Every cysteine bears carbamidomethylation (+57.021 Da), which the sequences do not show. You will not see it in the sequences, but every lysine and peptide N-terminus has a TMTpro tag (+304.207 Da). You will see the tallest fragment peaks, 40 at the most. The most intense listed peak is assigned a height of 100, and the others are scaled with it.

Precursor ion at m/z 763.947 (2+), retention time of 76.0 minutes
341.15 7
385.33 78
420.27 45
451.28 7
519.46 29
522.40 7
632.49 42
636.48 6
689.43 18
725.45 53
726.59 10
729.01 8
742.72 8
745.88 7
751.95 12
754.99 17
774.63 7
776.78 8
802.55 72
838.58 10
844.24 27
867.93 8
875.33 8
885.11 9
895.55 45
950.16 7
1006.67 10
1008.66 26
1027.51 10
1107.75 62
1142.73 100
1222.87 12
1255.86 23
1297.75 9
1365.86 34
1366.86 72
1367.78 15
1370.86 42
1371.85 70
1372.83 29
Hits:
#1 DVIGLPQDLPR [0.99]
Mods: only the fixed ones
Molecular formula: C62[13C]7H116N16[15N]2O20
Monoisotopic mass: 1525.8789 Da
Matched intensity: 60%
Precursor neutral mass: 1525.879 Da
Residues the ladder does not order: P6-D8, P10-R11
Labelled peaks: y3 385.33; b1 420.27; b2 519.46; b3 632.49; b4 689.43; y6 725.45; y6 M+1 726.59; parent-18^2 754.99; a5 774.63; b5 802.55; y7 838.58; y8 895.55; y9 1008.66; y10 1107.75; b8 1142.73; b9 1255.86

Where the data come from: The sample was sourced from Streptomyces venezuelae. Mycelium from 5-day agar colonies lysed (SDS, French press, boiling), methanol/chloroform precipitated, trypsin digested, TMT16plex (12 channels) labelled, pooled, high-pH reversed-phase fractionated, analysed on Orbitrap Eclipse with RTS. Sample conditions: strain: NRRL B-65442; material: mycelium from agar colonies; time: 5 days; mixed channels: wild type and mtrA deletion, each on MYM agar and R2YE agar; genome: NZ_CP018074.1. Digestion enzyme: trypsin. Note that the data were acquired on Orbitrap Eclipse with CID fragmentation. Low-resolution MS/MS; allow 0.5 m/z on fragment masses.